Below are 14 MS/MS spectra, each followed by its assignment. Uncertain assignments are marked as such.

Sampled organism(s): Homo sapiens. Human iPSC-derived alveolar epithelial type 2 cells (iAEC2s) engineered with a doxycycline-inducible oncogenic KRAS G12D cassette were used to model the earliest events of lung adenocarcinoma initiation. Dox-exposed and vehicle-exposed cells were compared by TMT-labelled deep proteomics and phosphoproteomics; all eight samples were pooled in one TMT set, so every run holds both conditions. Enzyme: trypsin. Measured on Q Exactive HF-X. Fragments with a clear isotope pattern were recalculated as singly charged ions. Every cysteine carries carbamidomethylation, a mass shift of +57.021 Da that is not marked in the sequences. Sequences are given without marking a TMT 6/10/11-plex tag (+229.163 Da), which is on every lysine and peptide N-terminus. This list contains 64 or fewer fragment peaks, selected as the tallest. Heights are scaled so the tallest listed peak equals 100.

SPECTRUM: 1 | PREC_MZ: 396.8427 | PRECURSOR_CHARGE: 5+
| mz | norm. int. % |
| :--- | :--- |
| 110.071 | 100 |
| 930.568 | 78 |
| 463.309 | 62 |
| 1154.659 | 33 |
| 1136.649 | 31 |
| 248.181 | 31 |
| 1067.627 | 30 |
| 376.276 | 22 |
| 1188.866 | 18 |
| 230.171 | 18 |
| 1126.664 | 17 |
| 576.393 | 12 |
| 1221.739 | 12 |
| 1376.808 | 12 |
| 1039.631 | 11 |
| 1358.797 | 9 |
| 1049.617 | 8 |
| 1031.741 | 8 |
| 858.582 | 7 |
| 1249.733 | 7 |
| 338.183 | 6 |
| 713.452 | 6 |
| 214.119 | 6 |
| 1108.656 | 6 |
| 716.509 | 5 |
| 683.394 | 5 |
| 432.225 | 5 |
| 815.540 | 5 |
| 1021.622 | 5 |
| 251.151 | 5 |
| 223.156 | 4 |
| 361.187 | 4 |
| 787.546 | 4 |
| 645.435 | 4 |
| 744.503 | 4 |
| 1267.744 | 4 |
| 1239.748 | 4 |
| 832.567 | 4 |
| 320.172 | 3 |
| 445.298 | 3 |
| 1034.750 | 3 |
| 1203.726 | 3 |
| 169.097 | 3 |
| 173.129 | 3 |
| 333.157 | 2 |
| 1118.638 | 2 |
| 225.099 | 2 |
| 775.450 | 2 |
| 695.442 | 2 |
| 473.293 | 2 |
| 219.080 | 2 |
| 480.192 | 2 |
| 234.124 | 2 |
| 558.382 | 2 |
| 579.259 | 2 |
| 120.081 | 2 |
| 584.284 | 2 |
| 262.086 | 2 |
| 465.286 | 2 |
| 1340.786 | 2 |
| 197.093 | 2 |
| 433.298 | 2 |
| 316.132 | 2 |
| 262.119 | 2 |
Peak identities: Imm-H = 110.071, int. VN = 214.119, int. SH = 225.099, intact tag = 230.171, y1 = 376.276, y2 = 433.298, b6^2 = 463.309, y9-H2O = 1136.649, y9 = 1154.659
Proposed peptide: VLRIDVNRAGSHGK
Match confidence: 45%

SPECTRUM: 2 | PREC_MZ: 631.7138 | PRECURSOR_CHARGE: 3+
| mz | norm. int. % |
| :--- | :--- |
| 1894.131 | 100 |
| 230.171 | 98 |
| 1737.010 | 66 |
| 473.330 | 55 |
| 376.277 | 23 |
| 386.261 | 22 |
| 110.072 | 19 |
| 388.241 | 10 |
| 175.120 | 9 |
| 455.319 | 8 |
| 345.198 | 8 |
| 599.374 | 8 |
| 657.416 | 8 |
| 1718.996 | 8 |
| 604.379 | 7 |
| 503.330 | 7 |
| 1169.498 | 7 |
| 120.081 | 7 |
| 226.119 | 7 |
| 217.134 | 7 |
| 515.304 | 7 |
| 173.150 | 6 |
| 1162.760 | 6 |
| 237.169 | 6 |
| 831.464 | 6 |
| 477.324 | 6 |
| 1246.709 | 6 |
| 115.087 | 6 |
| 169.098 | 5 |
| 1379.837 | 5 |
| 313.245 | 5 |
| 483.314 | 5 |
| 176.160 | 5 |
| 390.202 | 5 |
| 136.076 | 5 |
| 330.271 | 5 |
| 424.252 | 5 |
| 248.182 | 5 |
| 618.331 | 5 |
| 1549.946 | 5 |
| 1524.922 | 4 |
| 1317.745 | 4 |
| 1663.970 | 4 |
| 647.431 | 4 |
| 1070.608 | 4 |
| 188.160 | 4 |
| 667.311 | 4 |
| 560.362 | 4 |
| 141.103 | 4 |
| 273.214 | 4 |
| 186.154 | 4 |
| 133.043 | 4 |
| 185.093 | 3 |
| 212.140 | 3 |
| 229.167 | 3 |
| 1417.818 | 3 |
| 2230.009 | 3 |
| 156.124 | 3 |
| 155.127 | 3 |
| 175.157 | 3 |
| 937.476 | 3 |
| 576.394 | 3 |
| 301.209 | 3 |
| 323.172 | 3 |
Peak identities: no assignments
Proposed peptide: unidentified

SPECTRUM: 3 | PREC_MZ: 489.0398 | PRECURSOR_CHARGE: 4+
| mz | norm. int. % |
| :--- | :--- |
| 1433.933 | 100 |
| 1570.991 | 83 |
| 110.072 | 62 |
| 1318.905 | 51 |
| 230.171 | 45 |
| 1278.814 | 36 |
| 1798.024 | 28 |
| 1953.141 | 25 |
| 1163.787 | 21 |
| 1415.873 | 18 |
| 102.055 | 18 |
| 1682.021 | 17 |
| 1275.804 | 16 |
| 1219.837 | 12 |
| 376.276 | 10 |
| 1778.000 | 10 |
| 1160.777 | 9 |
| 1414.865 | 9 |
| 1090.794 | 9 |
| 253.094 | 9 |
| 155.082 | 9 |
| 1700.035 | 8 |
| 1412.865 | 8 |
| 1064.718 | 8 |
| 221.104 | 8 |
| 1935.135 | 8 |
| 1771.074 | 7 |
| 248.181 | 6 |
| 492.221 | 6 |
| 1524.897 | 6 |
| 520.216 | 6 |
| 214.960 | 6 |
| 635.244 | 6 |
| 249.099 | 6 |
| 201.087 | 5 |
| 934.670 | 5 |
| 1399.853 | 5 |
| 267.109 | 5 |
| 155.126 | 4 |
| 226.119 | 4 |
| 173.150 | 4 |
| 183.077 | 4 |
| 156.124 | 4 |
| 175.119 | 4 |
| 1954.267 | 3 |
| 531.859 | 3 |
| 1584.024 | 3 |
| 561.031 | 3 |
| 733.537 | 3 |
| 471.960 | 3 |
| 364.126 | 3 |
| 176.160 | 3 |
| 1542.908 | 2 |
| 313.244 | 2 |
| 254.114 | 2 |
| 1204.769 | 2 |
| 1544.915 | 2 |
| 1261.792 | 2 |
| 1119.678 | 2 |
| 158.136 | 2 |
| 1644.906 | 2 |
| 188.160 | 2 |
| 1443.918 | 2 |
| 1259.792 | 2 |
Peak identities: no assignments
Proposed peptide: none found

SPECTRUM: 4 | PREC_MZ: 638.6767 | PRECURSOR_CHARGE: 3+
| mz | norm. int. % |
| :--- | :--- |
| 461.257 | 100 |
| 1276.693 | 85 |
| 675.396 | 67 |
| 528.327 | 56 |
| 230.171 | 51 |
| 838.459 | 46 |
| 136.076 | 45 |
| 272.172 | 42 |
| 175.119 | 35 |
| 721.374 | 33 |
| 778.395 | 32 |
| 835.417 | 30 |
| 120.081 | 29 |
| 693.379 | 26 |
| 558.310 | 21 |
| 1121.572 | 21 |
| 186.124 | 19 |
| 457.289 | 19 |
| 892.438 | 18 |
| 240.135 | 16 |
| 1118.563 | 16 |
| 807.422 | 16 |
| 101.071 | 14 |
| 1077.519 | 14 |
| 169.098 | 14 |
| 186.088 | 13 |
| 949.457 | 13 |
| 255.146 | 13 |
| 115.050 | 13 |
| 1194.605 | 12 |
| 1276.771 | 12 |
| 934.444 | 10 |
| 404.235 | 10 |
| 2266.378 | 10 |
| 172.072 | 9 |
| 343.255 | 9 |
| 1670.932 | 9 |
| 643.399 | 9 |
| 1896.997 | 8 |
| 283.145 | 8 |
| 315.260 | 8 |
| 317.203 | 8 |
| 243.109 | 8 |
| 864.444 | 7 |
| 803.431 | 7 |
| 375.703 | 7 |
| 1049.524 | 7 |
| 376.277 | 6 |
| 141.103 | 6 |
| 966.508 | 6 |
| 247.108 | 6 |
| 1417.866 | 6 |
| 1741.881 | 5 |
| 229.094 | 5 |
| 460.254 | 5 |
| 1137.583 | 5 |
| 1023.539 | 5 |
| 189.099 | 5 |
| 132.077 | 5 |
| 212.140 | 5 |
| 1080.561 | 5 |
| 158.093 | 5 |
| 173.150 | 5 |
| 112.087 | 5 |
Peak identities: no assignments
Proposed peptide: unknown

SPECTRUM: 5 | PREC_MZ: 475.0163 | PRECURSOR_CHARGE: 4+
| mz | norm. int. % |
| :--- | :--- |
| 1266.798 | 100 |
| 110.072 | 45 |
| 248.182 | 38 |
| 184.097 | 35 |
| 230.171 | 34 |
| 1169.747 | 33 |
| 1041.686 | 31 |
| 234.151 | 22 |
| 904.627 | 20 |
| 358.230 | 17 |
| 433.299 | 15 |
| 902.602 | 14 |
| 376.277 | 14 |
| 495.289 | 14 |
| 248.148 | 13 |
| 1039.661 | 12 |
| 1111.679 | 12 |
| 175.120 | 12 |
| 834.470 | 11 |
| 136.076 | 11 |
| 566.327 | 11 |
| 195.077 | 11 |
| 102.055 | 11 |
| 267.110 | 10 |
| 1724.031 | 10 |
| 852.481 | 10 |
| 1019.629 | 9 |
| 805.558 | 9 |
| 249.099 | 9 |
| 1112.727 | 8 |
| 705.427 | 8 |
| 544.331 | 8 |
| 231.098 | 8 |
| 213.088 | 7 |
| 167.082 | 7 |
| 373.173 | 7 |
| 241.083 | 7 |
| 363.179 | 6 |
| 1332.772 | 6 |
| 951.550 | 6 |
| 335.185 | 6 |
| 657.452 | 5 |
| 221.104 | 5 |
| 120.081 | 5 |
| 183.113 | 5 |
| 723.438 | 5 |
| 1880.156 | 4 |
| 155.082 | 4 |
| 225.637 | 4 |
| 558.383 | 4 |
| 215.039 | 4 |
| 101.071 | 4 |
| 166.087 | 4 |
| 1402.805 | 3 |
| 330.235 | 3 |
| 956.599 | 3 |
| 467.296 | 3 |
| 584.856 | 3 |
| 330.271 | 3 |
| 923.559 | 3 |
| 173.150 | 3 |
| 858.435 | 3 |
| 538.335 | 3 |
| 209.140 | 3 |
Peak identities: no assignments
Proposed peptide: none found

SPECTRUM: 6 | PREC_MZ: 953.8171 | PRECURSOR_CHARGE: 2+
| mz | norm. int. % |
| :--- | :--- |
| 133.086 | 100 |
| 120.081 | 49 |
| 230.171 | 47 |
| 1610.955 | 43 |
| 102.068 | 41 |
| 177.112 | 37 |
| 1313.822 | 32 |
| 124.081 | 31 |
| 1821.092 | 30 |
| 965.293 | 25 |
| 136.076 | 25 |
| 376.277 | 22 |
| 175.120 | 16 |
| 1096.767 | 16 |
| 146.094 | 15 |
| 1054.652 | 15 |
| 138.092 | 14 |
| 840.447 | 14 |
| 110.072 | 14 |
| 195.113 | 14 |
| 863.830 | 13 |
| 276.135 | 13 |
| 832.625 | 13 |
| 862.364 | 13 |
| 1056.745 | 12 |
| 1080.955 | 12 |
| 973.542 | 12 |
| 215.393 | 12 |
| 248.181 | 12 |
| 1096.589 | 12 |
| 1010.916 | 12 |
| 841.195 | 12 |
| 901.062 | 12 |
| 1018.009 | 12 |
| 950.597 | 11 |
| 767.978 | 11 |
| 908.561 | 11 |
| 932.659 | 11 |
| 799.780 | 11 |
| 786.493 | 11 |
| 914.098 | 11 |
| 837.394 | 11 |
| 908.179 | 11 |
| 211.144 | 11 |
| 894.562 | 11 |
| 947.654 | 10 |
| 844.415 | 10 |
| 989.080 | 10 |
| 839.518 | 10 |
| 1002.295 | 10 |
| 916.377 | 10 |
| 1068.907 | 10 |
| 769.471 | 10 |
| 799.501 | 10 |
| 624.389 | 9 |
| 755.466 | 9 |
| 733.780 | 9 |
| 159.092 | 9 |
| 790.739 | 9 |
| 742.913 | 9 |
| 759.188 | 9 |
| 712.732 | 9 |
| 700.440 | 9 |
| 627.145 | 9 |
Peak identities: no assignments
Proposed peptide: not identified

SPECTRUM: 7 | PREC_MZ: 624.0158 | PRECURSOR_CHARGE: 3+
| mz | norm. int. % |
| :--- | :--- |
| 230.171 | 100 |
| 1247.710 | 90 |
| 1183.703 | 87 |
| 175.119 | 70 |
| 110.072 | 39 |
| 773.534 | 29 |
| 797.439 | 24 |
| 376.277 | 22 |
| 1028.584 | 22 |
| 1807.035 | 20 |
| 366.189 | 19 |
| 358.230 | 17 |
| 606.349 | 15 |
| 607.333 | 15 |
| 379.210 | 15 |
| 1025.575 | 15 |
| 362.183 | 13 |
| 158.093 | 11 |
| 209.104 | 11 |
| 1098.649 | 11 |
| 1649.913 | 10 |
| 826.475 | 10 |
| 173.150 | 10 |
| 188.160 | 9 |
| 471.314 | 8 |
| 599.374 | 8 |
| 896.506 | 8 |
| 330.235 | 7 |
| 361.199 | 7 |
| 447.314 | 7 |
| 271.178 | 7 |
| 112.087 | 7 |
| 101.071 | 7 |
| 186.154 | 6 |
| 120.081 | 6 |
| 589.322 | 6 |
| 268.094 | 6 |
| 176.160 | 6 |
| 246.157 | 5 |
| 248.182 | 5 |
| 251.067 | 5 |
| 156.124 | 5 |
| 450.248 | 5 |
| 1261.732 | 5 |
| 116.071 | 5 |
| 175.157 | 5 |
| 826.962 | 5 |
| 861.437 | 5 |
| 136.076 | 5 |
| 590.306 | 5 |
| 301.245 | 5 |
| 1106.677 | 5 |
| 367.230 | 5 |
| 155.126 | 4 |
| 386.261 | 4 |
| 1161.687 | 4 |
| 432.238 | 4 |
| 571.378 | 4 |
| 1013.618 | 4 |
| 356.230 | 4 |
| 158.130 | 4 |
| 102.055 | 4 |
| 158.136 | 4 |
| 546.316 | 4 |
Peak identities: no assignments
Proposed peptide: no reliable match

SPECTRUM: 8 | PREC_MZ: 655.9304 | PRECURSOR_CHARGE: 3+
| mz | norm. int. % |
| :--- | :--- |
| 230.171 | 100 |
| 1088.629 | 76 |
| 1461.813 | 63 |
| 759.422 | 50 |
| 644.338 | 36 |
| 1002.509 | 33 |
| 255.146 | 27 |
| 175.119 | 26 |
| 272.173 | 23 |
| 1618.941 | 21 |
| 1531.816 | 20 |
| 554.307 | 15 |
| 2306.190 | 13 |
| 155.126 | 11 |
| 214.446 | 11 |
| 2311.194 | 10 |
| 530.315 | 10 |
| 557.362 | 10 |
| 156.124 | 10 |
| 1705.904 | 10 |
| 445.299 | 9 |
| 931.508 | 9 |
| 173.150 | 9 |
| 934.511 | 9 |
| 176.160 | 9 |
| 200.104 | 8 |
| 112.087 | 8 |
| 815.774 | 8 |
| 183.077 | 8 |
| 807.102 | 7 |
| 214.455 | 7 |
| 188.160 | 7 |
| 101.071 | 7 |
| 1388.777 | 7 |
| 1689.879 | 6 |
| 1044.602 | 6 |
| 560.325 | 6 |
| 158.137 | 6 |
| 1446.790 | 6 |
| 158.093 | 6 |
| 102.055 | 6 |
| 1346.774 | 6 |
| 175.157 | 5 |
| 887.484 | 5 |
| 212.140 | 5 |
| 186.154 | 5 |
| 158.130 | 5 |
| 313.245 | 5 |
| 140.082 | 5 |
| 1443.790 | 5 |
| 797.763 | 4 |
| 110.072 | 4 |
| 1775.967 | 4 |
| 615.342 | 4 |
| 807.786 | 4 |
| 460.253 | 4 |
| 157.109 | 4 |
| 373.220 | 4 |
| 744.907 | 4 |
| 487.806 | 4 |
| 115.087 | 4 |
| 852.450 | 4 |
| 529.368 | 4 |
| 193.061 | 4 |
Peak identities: no assignments
Proposed peptide: not identified

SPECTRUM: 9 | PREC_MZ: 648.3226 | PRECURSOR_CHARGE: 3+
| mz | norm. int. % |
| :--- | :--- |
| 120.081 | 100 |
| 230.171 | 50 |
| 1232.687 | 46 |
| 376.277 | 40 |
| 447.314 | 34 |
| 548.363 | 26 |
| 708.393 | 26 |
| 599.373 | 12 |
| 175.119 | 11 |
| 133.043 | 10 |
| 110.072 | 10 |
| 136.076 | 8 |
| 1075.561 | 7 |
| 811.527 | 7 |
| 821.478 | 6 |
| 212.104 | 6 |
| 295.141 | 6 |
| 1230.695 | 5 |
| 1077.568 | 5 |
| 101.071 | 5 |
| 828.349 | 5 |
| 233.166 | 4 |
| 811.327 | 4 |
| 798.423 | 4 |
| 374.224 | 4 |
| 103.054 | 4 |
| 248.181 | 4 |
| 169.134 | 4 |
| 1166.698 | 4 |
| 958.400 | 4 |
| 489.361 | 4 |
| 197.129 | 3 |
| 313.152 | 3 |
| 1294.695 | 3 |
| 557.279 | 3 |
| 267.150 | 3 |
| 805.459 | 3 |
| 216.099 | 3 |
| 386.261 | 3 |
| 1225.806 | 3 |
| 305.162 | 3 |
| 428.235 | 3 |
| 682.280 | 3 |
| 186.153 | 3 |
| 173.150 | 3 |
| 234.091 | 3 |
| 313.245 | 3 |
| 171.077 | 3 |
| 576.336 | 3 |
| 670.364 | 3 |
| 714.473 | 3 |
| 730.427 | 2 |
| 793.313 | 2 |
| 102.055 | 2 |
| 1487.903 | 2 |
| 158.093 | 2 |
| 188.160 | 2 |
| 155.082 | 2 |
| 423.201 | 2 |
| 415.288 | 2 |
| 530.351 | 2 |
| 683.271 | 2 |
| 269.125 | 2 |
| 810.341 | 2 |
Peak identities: no assignments
Proposed peptide: unassigned

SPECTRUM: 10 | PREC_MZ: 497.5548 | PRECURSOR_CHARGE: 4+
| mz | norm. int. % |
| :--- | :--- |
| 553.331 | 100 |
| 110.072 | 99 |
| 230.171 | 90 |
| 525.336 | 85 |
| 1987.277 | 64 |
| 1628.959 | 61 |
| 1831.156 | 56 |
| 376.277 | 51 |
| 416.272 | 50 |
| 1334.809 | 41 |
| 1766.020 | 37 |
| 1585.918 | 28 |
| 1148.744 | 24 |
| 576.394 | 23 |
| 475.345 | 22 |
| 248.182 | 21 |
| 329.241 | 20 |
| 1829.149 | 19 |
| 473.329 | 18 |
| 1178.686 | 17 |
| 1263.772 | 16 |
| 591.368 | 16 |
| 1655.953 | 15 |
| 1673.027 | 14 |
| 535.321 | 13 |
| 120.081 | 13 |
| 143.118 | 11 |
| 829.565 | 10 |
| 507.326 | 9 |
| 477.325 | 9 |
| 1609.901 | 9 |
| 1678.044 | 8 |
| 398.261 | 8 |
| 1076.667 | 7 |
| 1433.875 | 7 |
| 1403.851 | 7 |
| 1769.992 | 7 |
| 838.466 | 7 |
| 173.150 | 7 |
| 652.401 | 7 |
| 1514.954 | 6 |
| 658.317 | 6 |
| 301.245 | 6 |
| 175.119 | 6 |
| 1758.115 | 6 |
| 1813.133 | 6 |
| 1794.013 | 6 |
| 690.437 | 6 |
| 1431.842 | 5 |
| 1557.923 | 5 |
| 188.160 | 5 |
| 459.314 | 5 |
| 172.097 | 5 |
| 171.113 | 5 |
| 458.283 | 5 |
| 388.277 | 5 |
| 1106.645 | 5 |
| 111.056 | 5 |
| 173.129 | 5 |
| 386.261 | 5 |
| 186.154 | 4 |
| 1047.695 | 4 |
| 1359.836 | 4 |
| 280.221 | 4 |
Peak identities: no assignments
Proposed peptide: no reliable match

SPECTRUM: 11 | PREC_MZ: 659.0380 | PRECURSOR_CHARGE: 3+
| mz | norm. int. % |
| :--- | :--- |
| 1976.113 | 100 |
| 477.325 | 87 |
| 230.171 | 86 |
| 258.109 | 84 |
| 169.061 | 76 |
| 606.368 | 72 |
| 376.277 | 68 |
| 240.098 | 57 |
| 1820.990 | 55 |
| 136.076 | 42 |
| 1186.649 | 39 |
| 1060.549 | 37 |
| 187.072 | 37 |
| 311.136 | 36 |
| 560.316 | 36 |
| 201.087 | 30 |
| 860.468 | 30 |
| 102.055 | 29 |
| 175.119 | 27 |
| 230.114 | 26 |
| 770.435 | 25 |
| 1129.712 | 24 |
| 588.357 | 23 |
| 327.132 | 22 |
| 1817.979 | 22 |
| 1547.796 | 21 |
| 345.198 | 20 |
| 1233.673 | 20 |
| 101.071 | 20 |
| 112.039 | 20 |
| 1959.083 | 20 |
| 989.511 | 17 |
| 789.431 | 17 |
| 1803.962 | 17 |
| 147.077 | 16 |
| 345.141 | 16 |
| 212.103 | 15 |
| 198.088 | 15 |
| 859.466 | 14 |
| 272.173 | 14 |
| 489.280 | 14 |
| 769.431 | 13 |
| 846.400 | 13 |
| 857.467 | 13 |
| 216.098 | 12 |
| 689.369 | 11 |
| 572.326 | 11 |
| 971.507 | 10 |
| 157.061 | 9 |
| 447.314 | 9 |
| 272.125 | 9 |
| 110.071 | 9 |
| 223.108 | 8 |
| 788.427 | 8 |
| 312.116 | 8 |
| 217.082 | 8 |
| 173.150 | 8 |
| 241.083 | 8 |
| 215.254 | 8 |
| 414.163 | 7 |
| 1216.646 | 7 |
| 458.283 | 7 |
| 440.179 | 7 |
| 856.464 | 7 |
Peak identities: intact tag = 230.171, b1 = 345.198, y1 = 376.277, y2 = 447.314, b2 = 458.283, b3 = 572.326, b5 = 846.400, y6 = 1129.712
Proposed peptide: DLNCNPNNKAK
Match confidence: 85%
From protein: TBC1 domain family member 4 (TBC1D4, O60343) | Order not fixed by the main ion series: C4-N5, P6-K9

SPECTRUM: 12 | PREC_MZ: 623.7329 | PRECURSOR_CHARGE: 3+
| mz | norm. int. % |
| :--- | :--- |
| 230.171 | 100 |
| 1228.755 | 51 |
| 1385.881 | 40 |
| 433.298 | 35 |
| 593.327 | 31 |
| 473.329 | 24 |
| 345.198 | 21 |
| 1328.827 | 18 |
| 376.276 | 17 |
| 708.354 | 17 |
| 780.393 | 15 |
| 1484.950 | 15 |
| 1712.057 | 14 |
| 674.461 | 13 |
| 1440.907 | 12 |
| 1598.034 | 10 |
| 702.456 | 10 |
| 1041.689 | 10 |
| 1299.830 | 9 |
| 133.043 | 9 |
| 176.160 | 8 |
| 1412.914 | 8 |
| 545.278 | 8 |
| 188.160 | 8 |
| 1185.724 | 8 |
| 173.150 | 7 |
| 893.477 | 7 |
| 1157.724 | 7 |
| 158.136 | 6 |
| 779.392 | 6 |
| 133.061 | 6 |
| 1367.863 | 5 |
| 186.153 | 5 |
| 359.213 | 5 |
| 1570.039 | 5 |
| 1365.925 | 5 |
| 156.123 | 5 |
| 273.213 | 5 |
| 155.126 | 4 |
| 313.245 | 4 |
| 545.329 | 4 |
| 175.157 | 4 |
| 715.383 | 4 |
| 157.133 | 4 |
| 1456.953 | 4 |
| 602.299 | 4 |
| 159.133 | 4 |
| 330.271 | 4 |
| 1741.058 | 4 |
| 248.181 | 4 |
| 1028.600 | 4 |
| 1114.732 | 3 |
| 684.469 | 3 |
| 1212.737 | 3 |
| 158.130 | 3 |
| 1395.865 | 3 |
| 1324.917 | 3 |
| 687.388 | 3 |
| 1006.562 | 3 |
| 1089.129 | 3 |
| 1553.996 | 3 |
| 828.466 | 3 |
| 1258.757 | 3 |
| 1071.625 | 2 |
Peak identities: intact tag = 230.171, b1 = 359.213, y1 = 376.276, y2 = 473.329, b3 = 545.278, b4 = 602.299, a5 = 687.388, b5 = 715.383, b6 = 828.466, a7 = 1157.724, b7 = 1185.724, a9 = 1367.863, b9 = 1395.865
Proposed peptide: EADGILKPLPK as its M+1 isotope
Match confidence: 90%
Order not fixed by the main ion series: A2-D3, P8-L9

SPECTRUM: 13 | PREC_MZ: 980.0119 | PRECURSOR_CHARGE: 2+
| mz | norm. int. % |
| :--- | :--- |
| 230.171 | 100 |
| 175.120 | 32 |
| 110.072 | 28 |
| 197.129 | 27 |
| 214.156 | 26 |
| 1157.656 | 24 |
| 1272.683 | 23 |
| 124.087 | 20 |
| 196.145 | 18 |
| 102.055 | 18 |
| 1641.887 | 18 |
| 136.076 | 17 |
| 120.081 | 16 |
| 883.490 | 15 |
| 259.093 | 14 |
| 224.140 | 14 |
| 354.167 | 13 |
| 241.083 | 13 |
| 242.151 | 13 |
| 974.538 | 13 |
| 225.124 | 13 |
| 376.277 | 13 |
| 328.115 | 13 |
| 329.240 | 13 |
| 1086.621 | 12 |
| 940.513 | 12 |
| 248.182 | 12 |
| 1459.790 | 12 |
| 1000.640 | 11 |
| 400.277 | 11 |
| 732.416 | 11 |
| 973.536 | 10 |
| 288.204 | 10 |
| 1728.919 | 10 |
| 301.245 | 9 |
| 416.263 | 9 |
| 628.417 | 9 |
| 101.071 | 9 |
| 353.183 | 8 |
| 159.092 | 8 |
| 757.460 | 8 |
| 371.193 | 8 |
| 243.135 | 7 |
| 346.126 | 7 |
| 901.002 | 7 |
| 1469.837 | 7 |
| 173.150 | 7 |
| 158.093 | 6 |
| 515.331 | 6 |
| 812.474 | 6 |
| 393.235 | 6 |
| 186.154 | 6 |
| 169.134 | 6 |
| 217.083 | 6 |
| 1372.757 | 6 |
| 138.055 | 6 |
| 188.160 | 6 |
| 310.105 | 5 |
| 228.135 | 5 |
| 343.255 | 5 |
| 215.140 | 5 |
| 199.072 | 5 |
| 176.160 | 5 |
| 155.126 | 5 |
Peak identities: no assignments
Proposed peptide: unidentified

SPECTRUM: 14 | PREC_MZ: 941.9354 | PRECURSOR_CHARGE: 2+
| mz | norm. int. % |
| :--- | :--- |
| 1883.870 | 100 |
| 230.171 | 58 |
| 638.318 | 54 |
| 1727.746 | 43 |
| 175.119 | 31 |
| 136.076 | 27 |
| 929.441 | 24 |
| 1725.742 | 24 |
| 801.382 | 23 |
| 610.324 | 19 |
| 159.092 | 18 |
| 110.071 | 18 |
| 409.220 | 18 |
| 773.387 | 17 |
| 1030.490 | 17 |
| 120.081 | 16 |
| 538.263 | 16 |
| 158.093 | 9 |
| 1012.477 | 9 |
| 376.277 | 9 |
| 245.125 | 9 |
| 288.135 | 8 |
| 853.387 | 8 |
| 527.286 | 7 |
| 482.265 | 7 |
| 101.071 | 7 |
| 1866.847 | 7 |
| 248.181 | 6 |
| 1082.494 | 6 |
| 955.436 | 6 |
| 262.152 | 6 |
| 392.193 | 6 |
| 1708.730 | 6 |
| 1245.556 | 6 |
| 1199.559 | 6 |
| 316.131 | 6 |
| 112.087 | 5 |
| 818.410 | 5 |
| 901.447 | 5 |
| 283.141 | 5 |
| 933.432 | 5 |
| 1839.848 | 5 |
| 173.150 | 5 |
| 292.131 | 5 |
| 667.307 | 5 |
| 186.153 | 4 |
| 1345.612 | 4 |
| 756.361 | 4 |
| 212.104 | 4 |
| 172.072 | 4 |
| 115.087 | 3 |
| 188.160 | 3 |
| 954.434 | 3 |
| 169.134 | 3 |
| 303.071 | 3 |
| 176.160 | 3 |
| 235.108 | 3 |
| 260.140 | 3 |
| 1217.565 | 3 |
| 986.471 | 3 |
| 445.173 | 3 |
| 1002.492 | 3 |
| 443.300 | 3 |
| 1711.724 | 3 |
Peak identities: no assignments
Proposed peptide: no peptide assigned